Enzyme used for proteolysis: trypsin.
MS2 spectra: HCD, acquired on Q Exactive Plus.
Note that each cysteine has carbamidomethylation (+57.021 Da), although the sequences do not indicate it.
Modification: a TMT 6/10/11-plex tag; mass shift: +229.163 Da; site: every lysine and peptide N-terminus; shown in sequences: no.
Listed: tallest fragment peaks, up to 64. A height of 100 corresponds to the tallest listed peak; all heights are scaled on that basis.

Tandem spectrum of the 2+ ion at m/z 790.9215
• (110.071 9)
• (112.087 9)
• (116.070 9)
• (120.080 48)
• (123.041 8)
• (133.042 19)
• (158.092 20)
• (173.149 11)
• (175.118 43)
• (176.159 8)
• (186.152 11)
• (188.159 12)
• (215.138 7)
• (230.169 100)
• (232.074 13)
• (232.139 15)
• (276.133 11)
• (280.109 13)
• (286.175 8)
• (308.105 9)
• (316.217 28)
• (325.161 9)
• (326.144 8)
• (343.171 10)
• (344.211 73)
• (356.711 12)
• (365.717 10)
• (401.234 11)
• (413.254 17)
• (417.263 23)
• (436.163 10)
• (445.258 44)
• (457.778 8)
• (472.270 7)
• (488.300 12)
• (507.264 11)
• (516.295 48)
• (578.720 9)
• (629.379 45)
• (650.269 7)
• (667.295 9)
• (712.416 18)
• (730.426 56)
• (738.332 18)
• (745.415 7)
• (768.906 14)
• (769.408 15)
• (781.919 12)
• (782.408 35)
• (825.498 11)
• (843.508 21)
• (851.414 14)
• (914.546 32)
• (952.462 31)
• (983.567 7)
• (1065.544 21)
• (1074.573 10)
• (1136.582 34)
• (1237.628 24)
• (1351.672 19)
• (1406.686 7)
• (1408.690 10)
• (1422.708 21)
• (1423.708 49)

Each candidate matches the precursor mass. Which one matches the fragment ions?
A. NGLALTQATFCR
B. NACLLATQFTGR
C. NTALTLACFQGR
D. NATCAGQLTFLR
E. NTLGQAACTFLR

C (NTALTLACFQGR).

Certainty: 99%
Peaks accounted for:
175.118 → y(1)+
232.139 → y(2)+
507.264 → y(4)+
667.295 → y(5)+
738.332 → y(6)+
851.414 → y(7)+
952.462 → y(8)+
1065.544 → y(9)+
1136.582 → y(10)+
1237.628 → y(11)+
344.211 → b(1)+
445.258 → b(2)+
516.295 → b(3)+
629.379 → b(4)+
730.426 → b(5)+
843.508 → b(6)+
914.546 → b(7)+
1074.573 → b(8)+
158.092 → y(1)-NH3+
343.171 → y(3)-NH3+
650.269 → y(5)-NH3+
712.416 → b(5)-H2O+
825.498 → b(6)-H2O+
316.217 → a(1)+
417.263 → a(2)+
488.300 → a(3)+
781.919 → precursor-H2O++
782.408 → precursor-NH3++
215.138 → int. LT
232.074 → int. AC
276.133 → int. FQ
280.109 → int. CF-CO
286.175 → int. TAL
308.105 → int. CF
436.163 → int. CFQ
112.087 → imm R-NH3
120.080 → imm F
133.042 → imm C(cam)
230.169 → cleaved tag